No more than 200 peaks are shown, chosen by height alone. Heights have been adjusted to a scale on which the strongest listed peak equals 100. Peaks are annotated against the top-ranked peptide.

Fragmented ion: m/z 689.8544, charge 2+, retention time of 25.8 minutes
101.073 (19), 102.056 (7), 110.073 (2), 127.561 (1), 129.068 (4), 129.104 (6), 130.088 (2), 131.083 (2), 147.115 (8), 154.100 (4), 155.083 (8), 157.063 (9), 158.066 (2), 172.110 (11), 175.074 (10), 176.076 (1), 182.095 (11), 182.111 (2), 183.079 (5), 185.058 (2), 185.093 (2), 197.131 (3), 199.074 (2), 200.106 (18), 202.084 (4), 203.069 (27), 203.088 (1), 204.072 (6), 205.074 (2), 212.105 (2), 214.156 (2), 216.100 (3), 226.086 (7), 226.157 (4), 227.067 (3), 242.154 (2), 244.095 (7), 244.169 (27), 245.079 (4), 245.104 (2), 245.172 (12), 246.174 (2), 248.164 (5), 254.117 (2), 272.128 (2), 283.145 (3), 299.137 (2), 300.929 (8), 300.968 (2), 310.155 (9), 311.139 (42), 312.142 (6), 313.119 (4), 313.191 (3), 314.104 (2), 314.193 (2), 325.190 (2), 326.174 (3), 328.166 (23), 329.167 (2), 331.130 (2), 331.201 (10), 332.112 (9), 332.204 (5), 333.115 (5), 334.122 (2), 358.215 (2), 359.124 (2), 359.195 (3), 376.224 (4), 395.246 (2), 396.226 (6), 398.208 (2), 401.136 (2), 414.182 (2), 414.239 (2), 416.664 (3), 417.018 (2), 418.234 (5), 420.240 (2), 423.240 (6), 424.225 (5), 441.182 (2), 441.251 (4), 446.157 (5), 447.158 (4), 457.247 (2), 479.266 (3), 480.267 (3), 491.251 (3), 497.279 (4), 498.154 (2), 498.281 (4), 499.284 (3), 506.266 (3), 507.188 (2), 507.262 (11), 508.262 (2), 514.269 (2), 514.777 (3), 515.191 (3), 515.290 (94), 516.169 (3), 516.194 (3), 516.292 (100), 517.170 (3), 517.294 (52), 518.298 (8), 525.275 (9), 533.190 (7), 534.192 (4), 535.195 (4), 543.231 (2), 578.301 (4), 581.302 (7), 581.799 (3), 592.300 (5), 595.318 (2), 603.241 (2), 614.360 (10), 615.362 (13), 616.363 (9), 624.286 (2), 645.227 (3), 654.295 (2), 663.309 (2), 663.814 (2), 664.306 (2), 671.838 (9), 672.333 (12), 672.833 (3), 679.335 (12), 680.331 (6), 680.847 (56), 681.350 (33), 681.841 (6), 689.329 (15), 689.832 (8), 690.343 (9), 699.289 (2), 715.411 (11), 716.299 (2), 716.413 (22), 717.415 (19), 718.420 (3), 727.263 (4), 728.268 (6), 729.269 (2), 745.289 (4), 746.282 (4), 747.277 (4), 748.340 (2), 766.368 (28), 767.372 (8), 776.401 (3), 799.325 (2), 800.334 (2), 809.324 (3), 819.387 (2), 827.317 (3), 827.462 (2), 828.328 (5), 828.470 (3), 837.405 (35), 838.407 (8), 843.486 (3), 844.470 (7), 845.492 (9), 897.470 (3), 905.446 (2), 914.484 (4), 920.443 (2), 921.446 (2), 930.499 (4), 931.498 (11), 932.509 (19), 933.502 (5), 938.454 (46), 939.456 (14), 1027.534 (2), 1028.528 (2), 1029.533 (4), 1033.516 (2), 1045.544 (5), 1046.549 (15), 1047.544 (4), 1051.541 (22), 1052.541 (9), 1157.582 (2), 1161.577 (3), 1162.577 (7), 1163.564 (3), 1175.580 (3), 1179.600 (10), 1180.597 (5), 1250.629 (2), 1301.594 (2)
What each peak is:
  147.115 y1 +K
  248.164 y2 +T
  376.224 y3 +Q
  491.251 y4 +D
  592.300 y5 +T
  679.335 y6 +S
  766.368 y7 +S
  837.405 y8 +A
  938.454 y9 +T
  1051.541 y10 +L
  1179.600 y11 +Q
  1250.629 y12 +A
  200.106 b2 +QA
  328.166 b3 +Q
  441.251 b4 +L
  129.104 y1-H2O
  130.088 y1-NH3
  358.215 y3-H2O
  359.195 y3-NH3
  920.443 y9-H2O
  1162.577 y11-NH3
  581.302 y11-H2O^2
  182.095 b2-H2O
  183.079 b2-NH3
  310.155 b3-H2O
  311.139 b3-NH3
  423.240 b4-H2O
  424.225 b4-NH3
  525.275 b5-NH3
  101.073 a1
  172.110 a2
  680.847 prec-H2O^2
  313.191 int(AQL)
  414.239 int(AQLT)
  312.142 b3-NH3+i
  329.167 b3+i
  581.799 y11-H2O^2+i
  681.350 prec-H2O^2+i
  767.372 y7+i
  838.407 y8+i
  921.446 y9-H2O+i
  939.456 y9+i
  1052.541 y10+i
  1180.597 y11+i
Best match: QAQLTASSTDQTK
Certainty: 0.99
Calculated mass: 1377.6736 Da
Precursor mass error: +15.0 ppm
Share of listed intensity explained: 35%
Protein: Serine-rich aggregation substance UasX (uasX, A0A9Q3SX09)
Residues: 59-71

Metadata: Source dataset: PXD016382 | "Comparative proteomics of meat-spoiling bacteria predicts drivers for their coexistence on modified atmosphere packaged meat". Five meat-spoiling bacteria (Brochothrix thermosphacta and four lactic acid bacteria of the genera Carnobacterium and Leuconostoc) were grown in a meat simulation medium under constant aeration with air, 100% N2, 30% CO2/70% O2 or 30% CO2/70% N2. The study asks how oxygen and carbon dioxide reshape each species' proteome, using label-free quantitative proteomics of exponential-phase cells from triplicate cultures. The proteins had been digested by trypsin. Setup: Q Exactive HF-X, HCD.